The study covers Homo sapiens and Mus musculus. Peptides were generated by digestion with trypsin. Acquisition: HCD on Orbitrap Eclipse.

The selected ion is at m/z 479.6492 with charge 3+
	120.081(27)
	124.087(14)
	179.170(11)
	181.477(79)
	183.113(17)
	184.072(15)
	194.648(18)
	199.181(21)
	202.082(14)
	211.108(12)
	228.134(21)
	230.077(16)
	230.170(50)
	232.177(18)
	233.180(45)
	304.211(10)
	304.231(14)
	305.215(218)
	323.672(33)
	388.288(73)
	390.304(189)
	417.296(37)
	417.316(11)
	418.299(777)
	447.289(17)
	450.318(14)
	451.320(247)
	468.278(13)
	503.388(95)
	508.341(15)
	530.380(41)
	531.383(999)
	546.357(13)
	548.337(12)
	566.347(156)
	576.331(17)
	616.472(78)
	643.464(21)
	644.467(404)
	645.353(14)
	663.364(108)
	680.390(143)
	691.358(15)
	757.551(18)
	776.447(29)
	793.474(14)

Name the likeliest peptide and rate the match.
(+304.21)-LLLLNDK(+304.21)
Confidence: 98%

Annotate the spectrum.
202.082 (internal ND-CO), 228.134 (internal LN), 230.077 (internal ND), 305.215 (whole tag), 390.304 (a1), 418.299 (b1), 451.320 (y1), 503.388 (a2), 531.383 (b2), 548.337 (y2-H2O), 566.347 (y2), 616.472 (a3), 644.467 (b3), 663.364 (y3-NH3), 680.390 (y3), 757.551 (b4), 776.447 (y4-NH3), 793.474 (y4)